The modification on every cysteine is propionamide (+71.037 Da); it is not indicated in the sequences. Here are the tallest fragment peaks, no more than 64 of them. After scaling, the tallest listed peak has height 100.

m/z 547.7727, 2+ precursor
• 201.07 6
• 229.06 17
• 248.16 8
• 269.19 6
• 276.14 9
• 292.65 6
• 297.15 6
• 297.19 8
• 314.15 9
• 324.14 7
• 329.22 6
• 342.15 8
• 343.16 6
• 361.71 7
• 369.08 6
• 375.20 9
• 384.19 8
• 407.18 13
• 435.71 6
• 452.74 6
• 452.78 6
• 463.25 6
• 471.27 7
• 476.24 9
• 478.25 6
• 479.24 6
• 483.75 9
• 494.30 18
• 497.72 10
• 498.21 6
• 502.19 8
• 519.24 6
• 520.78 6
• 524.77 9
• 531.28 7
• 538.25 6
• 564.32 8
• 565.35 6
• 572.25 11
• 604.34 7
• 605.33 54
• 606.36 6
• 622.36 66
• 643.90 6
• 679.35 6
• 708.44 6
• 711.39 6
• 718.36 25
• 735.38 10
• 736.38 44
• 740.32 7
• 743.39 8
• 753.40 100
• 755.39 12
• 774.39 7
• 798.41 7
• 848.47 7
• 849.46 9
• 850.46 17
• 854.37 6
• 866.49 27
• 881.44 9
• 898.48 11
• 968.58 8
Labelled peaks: y2 at 248.16, y4 at 494.30, y5 at 622.36, y6 at 753.40, y7 at 866.49, b2 at 229.06, b3 at 342.15, y3-H2O at 329.22, y5-H2O at 604.34, y5-NH3 at 605.33, y6-NH3 at 736.38, y7-H2O at 848.47, y7-NH3 at 849.46, b3-H2O at 324.14, a2 at 201.07, a3 at 314.15, int(QFV) at 375.20, int(MQF) at 407.18
Peptide candidates:
1) D[-18.0106]MLMQFVTK 0.90
Modifications: dehydration on D1
Molecular formula: C49H79N11O13S2
Matched intensity: 53%
Protein match: Dynamin-1 (DNM1, Q05193)
Protein's organism: Homo sapiens

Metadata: Taxon: Homo sapiens. Sample conditions: material: cerebral cortex; clinical group: chronic traumatic encephalopathy; extract: sarkosyl-insoluble fraction. Digestion protease: trypsin. The instrument used was timsTOF Pro.